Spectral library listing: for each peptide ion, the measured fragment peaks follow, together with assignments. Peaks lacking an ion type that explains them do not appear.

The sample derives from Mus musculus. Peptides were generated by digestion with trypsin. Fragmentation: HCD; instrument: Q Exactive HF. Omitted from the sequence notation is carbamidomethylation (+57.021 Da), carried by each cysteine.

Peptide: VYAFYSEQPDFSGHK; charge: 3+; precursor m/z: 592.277
#1 [147.113, 103] = y1+
#2 [191.118, 211] = AF-CO internal
#3 [199.072, 56] = SE-H2O internal
#4 [207.113, 76] = YA-CO internal
#5 [217.082, 74] = SE internal
#6 [219.113, 185] = AF internal
#7 [235.108, 115] = YA internal
#8 [235.145, 842] = a2+
#9 [251.103, 61] = YS internal
#10 [258.109, 67] = EQ internal
#11 [263.139, 398] = b2+
#12 [283.145, 169] = FY-CO internal
#13 [284.173, 69] = y2+
#14 [311.139, 79] = FY internal
#15 [334.177, 147] = b3+
#16 [337.155, 57] = y6-NH3++
#17 [341.194, 75] = y3+
#18 [345.142, 87] = SEQ internal
#19 [382.176, 142] = YAF internal
#20 [394.190, 104] = y7++
#21 [398.172, 47] = FYS internal
#22 [428.227, 122] = y4+
#23 [449.215, 68] = y8-H2O++
#24 [449.711, 69] = y8-NH3++
#25 [508.205, 50] = YSEQ internal
#26 [575.295, 200] = y5+
#27 [641.268, 120] = PDFSGH internal
#28 [690.324, 140] = y6+
#29 [769.360, 102] = y7-H2O+
#30 [787.375, 999] = y7+
#31 [897.418, 67] = y8-H2O+
#32 [898.409, 207] = y8-NH3+
#33 [915.432, 69] = y8+
#34 [1026.465, 50] = y9-H2O+
#35 [1044.477, 88] = y9+
#36 [1114.483, 51] = y10-NH3+
#37 [1131.509, 302] = y10+
#38 [1294.577, 126] = y11+
Match confidence: 0.99